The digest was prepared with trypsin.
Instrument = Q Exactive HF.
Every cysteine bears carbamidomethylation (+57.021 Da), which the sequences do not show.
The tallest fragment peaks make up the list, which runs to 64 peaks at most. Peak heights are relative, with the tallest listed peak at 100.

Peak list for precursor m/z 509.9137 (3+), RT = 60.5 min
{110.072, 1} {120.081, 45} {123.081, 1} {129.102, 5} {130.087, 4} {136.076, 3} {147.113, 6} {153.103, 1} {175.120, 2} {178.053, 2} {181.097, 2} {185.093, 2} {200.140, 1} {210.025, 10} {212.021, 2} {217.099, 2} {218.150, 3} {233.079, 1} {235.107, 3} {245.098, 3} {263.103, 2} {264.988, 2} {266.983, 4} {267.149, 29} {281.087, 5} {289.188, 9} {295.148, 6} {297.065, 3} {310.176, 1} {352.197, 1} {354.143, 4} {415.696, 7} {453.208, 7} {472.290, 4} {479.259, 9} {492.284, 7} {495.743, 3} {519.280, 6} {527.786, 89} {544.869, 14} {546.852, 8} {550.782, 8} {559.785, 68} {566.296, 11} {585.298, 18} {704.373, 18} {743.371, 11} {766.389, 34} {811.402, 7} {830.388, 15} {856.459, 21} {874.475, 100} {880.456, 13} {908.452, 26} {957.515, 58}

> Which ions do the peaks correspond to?
y1 +K 147.113, y2 +A 218.150, y3 +A 289.188, y7 704.373, y9 +GL 874.475, y11²⁺ +PM(+15.99) 559.785, b2 +FF 295.148, y1-H2O 129.102, y1-NH3 130.087, y2-H2O 200.140, y9-H2O 856.459, y10-CH4SO 957.515, y11-CH4SO²⁺ 527.786, y11-H2O²⁺ 550.782, a2 267.149, int(PM(+15.99)-CO) 217.099, int(FD-CO) 235.107, int(PM(+15.99)) 245.098, int(FD) 263.103, F immonium 120.081

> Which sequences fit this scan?
FFDPM(+15.99)GLSRGDAAK
Probability: 99%